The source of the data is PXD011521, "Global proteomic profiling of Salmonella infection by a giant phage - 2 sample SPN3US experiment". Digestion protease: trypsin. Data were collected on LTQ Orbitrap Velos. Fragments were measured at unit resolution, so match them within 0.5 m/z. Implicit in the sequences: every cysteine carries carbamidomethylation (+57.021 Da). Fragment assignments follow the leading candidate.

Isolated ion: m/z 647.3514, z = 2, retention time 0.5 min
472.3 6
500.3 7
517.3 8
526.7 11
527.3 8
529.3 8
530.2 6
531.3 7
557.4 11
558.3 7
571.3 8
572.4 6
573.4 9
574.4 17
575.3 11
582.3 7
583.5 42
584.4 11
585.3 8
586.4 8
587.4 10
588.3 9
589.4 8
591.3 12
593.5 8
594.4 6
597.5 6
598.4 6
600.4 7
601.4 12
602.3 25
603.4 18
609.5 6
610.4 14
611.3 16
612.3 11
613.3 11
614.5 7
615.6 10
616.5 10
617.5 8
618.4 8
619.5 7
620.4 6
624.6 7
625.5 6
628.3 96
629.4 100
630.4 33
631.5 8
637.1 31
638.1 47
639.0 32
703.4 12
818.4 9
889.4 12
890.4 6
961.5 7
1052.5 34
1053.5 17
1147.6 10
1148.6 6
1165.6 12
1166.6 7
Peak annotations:
- 575.3: y5
- 703.4: y6
- 818.4: y7
- 889.4: y8
- 1052.5: y9
- 1165.6: y10
- 583.5: y10 2+
- 591.3: b5
- 961.5: b8
- 1147.6: b10
- 573.4: b5-H2O
- 638.1: precursor-H2O 2+
- 890.4: y8 isotope
- 1053.5: y9 isotope
- 1166.6: y10 isotope
Leading candidate: KLYADKLEADK
P(correct): 50%
Next best: KIYADKLEADK (prob. 50%)
Precursor neutral mass: 1292.688 Da